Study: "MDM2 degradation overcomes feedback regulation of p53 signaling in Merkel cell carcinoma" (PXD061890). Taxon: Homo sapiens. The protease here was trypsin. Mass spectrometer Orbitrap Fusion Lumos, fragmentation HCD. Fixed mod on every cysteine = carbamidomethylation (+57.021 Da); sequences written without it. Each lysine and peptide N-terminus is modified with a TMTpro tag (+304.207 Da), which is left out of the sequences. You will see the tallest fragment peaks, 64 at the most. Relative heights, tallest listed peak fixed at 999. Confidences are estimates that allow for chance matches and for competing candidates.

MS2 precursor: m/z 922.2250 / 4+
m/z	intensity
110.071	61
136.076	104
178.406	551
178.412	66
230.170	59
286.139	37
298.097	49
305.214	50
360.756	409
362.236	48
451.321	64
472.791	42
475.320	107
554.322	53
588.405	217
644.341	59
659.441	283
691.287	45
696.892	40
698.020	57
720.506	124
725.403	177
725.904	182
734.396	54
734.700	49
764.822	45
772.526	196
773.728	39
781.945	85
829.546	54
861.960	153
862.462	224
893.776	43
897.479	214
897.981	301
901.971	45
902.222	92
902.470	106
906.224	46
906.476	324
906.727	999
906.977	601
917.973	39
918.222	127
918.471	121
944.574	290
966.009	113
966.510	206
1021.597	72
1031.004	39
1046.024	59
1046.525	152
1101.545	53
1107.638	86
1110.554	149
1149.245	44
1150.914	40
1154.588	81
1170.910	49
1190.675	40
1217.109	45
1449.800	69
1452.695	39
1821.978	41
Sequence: GLLALGDYM(+15.99)NVQCHACIGGTNVGEDIRK, probability 99%
PTMs: oxidation on M9; Calculated monoisotopic mass: 3684.8672 Da; Mass error: +1.0 ppm; Share of listed intensity explained: 53%; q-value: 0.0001; Species: Homo sapiens; Measured neutral mass: 3684.871 Da; Order not fixed by the main ion series: M9-Q12, G19-V22, G23-D25, I26-R27
Matched peaks: 110.07 (imm(H)) | 136.08 (imm(Y)) | 286.14 (LGD internal) | 305.21 (tag ion) | 360.76 (y3++) | 362.24 (b1+) | 451.32 (y1+) | 475.32 (b2+) | 588.41 (b3+) | 644.34 (y15+++) | 659.44 (b4+) | 696.89 (y10++) | 720.51 (y3+) | 725.40 (y11++) | 725.90 (y11++ isotope) | 772.53 (b5+) | 781.95 (y12++) | 829.55 (b6+) | 861.96 (y13++) | 862.46 (y13++ isotope) | 897.48 (y14++) | 897.98 (y14++ isotope) | 906.22 (parent-CH4SO++++) | 917.97 (parent-NH3++++) | 918.22 (parent-NH3++++ isotope) | 918.47 (parent-NH3++++ 2nd isotope) | 944.57 (b7+) | 966.01 (y15++) | 966.51 (y15++ isotope) | 1021.60 (y6+) | 1046.02 (y16++) | 1101.55 (y17-NH3++) | 1107.64 (b8+) | 1190.68 (b9-CH4SO+) | 1449.80 (y11+)